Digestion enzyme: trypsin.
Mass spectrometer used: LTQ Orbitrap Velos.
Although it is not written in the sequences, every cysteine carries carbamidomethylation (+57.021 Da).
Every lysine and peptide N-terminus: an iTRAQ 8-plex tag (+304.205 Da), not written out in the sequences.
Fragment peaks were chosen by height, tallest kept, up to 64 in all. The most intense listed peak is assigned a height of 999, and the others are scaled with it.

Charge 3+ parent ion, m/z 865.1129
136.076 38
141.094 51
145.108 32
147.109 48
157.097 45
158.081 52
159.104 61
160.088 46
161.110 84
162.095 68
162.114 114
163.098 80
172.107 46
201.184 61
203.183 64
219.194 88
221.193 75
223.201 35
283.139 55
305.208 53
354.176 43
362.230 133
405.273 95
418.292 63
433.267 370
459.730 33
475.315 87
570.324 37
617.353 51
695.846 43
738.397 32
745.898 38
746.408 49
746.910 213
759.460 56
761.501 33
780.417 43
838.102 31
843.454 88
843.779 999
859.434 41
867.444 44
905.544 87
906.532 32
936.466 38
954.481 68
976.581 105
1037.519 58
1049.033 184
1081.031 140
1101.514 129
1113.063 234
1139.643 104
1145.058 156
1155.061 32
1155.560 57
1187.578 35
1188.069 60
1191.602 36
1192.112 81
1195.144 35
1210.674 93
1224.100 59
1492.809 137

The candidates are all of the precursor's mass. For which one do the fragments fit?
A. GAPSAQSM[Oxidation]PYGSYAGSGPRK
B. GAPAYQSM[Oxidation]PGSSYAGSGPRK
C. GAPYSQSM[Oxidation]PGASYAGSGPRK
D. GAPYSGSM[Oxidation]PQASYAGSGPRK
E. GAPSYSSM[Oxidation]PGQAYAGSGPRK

E, i.e. GAPSYSSM[Oxidation]PGQAYAGSGPRK. b and y ion matches: 9 for A, 8 for B, 9 for C, 9 for D and 15 for E.

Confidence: almost certain
Marked peaks:
imm. Y	136.076
int. PGQ	283.139
int. PGQA	354.176
b1	362.230
a2	405.273
b2	433.267
y8^2+	570.324
b4	617.353
y12-NH3^2+	738.397
y12^2+	746.910
b5	780.417
prec-CH4SO^3+	843.779
prec-NH3^3+	859.434
b6	867.444
y6	905.544
b7-H2O	936.466
b7	954.481
y7	976.581
b8-CH4SO	1037.519
y18-CH4SO^2+	1049.033
y18^2+	1081.031
b8	1101.514
y8	1139.643
y9	1210.674
y12	1492.809